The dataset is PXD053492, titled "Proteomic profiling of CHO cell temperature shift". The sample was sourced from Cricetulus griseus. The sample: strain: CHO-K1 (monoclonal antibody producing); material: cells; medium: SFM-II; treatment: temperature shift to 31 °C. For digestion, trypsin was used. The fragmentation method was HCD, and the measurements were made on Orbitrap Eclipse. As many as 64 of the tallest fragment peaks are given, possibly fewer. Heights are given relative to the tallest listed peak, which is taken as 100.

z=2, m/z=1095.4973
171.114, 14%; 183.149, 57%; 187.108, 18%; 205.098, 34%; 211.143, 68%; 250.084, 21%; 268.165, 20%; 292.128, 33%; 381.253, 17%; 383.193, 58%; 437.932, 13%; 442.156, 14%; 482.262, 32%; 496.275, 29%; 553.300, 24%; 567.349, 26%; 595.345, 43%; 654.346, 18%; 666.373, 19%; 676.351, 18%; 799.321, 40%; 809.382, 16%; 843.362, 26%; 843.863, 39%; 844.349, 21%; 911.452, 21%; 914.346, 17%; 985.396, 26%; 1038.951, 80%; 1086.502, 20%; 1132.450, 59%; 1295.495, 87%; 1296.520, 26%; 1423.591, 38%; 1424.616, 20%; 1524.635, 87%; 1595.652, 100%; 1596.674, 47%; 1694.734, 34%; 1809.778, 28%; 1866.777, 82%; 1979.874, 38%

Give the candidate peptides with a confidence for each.
1. LPIGDVATQYFADRDMFC(+57.02)A [0.99]

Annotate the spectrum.
  171.114 internal-IG
  183.149 a2
  211.143 b2
  250.084 y2
  268.165 internal-PIG
  292.128 internal-QY
  381.253 b4
  383.193 internal-PIGD
  482.262 internal-PIGDV
  496.275 b5
  553.300 internal-PIGDVA
  567.349 a6
  595.345 b6
  666.373 b7
  799.321 y6
  914.346 y7
  985.396 y8
  1038.951 y18^2
  1086.502 p-18^2
  1132.450 y9
  1295.495 y10
  1423.591 y11
  1524.635 y12
  1595.652 y13
  1694.734 y14
  1809.778 y15
  1866.777 y16
  1979.874 y17

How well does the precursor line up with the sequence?
Using the theoretical m/z of 1095.5034, one obtains an error of -5.5 ppm.

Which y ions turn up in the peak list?
y2, y6, y7, y8, y9, y10, y11, y12, y13, y14, y15, y16, y17 and y18.

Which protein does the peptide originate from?
T-complex protein 1 subunit eta (Cct7, A0A8C2LPX1), residues 293 to 311 (not unique: other genes encoding it, 1).

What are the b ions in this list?
b2, b4, b5, b6 and b7.